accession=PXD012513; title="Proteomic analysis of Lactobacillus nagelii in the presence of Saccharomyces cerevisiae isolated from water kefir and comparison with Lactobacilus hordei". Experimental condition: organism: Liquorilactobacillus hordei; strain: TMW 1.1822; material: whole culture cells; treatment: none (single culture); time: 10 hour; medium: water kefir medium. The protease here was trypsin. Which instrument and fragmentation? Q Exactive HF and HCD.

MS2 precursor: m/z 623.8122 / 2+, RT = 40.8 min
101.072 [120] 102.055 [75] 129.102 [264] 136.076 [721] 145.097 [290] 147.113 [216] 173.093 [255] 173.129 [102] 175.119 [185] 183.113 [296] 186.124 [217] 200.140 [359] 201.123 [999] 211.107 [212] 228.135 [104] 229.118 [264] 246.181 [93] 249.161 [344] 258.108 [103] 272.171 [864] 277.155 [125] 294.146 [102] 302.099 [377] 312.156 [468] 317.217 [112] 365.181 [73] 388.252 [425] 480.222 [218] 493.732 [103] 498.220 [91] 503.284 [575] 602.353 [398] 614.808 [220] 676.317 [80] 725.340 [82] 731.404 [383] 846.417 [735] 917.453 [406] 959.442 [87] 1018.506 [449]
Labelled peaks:
y1: 147.11
y2: 246.18
y3: 317.22
y4: 388.25
y5: 503.28
y6: 602.35
y7: 731.40
y8: 846.42
y9: 917.45
y10: 1018.51
b2: 229.12
y1-H2O: 129.10
b2-H2O: 211.11
b3-H2O: 312.16
b5-H2O: 498.22
a1: 102.06
a2: 201.12
prec-H2O++: 614.81
internal TA-CO: 145.10
internal TA: 173.09
internal N[+0.9840]AA: 258.11
Call: EVTADEVN[+0.9840]AAVK, probability 0.99
Chemical formula: C52H87N13O22
Calculated mass: 1245.6089 Da
Precursor error: +0.8 ppm
Bonds covered: 10 of 11
From protein: Glyceraldehyde-3-phosphate dehydrogenase (BSQ49_03160, A0A3Q8CSH0)
Residues: 253-264
Protein's organism: Liquorilactobacillus hordei
Neutral mass: 1245.610 Da
Order not fixed by the main ion series: E1-V2